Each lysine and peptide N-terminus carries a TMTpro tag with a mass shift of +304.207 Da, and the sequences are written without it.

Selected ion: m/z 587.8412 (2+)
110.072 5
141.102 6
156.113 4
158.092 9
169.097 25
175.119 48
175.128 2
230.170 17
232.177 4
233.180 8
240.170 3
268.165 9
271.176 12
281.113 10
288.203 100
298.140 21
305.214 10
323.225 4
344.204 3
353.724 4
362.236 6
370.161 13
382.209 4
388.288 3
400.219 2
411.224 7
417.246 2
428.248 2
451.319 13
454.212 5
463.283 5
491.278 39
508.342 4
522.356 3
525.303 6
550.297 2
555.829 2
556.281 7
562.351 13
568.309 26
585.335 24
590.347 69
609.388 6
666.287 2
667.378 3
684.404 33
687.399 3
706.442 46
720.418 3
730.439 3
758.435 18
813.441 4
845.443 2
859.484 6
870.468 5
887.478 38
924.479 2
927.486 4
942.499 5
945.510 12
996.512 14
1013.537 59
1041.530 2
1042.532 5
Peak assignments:
m/z 175.12: y1 +R
m/z 288.20: y2 +L
m/z 417.25: y3 +E
m/z 585.34: y5 +PA
m/z 684.40: y6 +V
m/z 813.44: y7 +E
m/z 362.24: b1 +G
m/z 491.28: b2 +E
m/z 590.35: b3 +V
m/z 687.40: b4 +P
m/z 758.44: b5 +A
m/z 887.48: b6 +E
m/z 158.09: y1-NH3
m/z 271.18: y2-NH3
m/z 400.22: y3-NH3
m/z 568.31: y5-NH3
m/z 667.38: y6-NH3
m/z 463.28: a2
m/z 562.35: a3
m/z 730.44: a5
m/z 859.48: a6
m/z 141.10: int. PA-CO
m/z 169.10: int. PA
m/z 268.17: int. VPA
m/z 298.14: int. PAE
m/z 411.22: int. PAEL
m/z 305.21: tag ion
First choice: GEVPAELR 0.99
Calculated monoisotopic mass: 1173.6678 Da
Share of listed intensity explained: 64%
Bonds covered: 7 of 7
From protein: NSFL1 cofactor p47 (Nsfl1c, Q9CZ44)
Location: 216-223
Organism: Mus musculus
Observed mass: 1173.668 Da
Stretches of unproven order: none

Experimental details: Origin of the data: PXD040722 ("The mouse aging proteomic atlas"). The sample is from Mus musculus. Recorded for this sample: strain: C57BL/6J; genotype: wild type; mixed in run: ages 6, 15, 24 and 30 months. Protease: trypsin. MS/MS acquired on Orbitrap Fusion Lumos.